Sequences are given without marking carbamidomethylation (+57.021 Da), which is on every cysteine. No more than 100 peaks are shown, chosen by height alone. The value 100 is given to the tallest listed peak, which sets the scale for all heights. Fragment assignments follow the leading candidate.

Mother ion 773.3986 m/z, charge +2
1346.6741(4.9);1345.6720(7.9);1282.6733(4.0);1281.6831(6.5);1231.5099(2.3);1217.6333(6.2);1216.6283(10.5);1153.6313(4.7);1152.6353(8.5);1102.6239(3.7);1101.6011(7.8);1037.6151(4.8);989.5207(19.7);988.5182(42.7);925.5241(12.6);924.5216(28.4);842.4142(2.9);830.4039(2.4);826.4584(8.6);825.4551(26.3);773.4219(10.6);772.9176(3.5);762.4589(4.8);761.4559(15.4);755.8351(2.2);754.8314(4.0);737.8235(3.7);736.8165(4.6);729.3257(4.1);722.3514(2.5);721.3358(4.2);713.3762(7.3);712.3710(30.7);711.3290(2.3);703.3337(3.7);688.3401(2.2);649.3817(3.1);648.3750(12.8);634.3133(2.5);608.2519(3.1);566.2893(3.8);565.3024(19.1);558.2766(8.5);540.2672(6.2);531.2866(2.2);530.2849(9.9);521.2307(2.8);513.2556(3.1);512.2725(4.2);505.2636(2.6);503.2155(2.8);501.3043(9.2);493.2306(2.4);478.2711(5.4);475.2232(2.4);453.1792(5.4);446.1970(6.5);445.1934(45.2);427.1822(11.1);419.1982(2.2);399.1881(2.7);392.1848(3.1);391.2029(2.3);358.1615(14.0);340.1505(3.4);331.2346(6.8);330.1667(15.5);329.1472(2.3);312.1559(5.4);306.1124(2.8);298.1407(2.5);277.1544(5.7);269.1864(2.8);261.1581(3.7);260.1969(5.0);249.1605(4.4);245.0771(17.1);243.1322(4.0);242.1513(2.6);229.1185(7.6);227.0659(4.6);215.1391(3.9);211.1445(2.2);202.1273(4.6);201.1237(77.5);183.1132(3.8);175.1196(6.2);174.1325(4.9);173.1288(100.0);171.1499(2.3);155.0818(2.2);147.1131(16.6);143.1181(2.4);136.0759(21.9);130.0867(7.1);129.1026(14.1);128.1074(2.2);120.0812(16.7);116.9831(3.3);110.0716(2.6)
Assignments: {"173.13": "a2", "201.12": "b2", "445.19": "b4", "988.52": "y8", "712.37": "y6", "924.52": "y8-CH4SO", "825.46": "y7", "136.08": "imm(Y)", "989.52": "y8 isotope", "565.30": "y5", "245.08": "int. ED", "120.08": "imm(F)", "147.11": "y1", "330.17": "b3", "761.46": "y7-CH4SO", "129.10": "y1-H2O", "358.16": "int. LED", "648.38": "y6-CH4SO", "925.52": "y8-CH4SO isotope", "427.18": "b4-H2O", "1216.63": "y10", "530.28": "a5", "501.30": "y5-CH4SO", "826.46": "y7 isotope", "558.28": "b5", "1152.64": "y10-CH4SO", "1345.67": "y11", "1101.60": "y9", "229.12": "int. DI", "713.38": "y6 isotope", "130.09": "y1-NH3", "331.23": "y3", "446.20": "b4 isotope", "540.27": "b5-H2O", "1217.63": "y10 isotope", "277.15": "int. IY", "478.27": "y4", "453.18": "int. FSM(ox)A", "312.16": "b3-H2O", "260.20": "y2", "174.13": "a2 isotope", "1346.67": "y11 isotope", "762.46": "y7-CH4SO isotope", "1153.63": "y10-CH4SO isotope", "202.13": "b2 isotope", "227.07": "int. ED-H2O", "249.16": "int. IY-CO", "721.34": "b6", "243.13": "int. LE", "215.14": "int. LE-CO", "183.11": "b2-H2O", "261.16": "int. LF", "703.33": "b6-H2O", "340.15": "int. LED-H2O", "649.38": "y6-CH4SO isotope", "392.18": "int. DIY", "306.11": "int. SM(ox)A", "505.26": "int. DIYL", "419.20": "int. SM(ox)AI", "531.29": "a5 isotope"}
Top candidate: SLEDIYLFSM(ox)AIK (confident, 99%)
Modified residues: oxidation on M10 | Molecular formula: C71H112N14O22S | Calculated monoisotopic mass: 1544.7796 Da | Matched intensity: 85% | Bonds covered: 11 of 12 | Organism: Ectocarpus siliculosus | Measured neutral mass: 1544.783 Da

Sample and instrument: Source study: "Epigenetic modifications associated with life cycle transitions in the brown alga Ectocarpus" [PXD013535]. The origin of the sample is Ectocarpus siliculosus. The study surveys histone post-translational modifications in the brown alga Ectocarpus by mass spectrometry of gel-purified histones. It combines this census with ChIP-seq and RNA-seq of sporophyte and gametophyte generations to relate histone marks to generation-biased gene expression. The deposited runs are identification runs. Conditions of this sample: strain: Ec32; material: histones from isolated nuclei; extract: acid-extracted histones, SDS-PAGE gel band, protease digest. The enzyme used for digestion was trypsin. For these measurements the instrument was Q Exactive HF-X and fragmentation was done by HCD.